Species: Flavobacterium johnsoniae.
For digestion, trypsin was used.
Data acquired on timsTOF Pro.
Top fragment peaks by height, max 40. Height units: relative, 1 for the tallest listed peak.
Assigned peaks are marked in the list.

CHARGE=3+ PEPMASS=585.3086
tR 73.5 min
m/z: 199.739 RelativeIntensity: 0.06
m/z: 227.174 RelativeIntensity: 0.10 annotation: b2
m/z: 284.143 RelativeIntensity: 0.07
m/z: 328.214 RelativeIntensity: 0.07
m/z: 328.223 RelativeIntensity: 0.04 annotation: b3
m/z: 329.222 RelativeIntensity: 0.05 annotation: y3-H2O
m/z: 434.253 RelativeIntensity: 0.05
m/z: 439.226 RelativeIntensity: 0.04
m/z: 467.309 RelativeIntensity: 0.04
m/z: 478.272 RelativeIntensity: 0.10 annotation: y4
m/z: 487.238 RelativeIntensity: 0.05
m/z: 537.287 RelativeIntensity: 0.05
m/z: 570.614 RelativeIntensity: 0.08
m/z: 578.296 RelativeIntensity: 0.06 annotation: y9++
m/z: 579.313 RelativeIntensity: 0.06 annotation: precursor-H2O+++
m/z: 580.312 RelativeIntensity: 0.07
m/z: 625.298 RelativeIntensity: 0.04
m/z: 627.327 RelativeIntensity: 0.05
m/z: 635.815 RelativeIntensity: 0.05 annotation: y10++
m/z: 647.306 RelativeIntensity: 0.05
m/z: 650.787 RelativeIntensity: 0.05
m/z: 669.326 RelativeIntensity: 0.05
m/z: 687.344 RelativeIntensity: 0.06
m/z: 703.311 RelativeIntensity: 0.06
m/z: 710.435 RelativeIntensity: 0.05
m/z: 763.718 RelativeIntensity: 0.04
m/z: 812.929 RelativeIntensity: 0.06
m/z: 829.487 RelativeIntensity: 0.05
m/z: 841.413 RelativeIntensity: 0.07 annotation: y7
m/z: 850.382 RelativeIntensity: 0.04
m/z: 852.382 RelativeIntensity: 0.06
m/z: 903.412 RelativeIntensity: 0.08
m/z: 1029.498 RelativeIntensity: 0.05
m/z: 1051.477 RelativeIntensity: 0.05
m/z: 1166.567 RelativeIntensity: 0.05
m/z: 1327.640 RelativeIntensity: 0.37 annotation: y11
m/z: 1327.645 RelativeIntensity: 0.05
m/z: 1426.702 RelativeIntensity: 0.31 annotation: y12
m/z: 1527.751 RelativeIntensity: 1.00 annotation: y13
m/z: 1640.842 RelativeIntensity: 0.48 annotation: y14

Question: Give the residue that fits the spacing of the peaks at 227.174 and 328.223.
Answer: The peaks are 101.049 apart, matching threonine (T) with residue mass 101.048.

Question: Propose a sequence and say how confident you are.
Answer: IITVGDKWTDFMISK
Confidence: 99%
Not ruled out: n/a